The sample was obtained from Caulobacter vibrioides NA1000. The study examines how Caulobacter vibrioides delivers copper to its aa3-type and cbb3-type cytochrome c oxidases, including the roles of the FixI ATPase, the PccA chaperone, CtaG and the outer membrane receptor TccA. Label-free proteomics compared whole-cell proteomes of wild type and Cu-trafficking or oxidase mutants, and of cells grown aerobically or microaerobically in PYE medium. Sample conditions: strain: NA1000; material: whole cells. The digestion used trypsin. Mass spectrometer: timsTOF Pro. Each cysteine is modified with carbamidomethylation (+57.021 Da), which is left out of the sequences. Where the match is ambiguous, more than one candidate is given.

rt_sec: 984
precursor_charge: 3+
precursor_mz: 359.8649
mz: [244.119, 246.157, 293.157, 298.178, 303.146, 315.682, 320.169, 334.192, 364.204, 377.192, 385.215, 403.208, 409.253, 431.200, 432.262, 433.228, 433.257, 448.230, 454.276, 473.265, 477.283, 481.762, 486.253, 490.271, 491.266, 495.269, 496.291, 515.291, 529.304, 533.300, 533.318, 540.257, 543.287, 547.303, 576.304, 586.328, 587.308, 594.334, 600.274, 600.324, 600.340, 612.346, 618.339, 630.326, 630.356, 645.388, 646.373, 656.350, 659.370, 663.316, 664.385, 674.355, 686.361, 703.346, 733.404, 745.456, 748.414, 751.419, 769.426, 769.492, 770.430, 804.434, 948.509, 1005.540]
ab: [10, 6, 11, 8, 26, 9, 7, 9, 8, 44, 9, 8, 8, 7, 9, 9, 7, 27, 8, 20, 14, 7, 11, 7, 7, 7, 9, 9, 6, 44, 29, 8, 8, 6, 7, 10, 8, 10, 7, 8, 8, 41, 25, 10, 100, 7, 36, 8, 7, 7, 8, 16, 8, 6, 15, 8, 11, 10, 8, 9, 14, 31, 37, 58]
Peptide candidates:
#1 AGYRPTVSAR (strong)
Modified residues: none | Elemental formula: C46H76N16O14 | Intensity explained: 34% | Backbone bonds with an ion: 4 of 9 | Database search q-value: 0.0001 | From protein: Type I secretion outer membrane protein rsaFb (rsaFb, A0A0H3C7S5) | Measured neutral mass: 1076.573 Da | Residues whose order the peaks leave open: A1-R4, V7-S8, A9-R10
Interpreted peaks:
m/z 246.157: y2 +AR
m/z 432.262: y4 +VS
m/z 533.300: y5 +T
m/z 630.356: y6 +P
m/z 315.682: y6++
m/z 448.230: b4
m/z 515.291: y5-H2O
m/z 612.346: y6-H2O
m/z 769.426: y7-NH3
m/z 385.215: y7-NH3++
m/z 431.200: b4-NH3
m/z 298.178: int. PTV
m/z 377.192: int. GYR
m/z 454.276: int. RPTV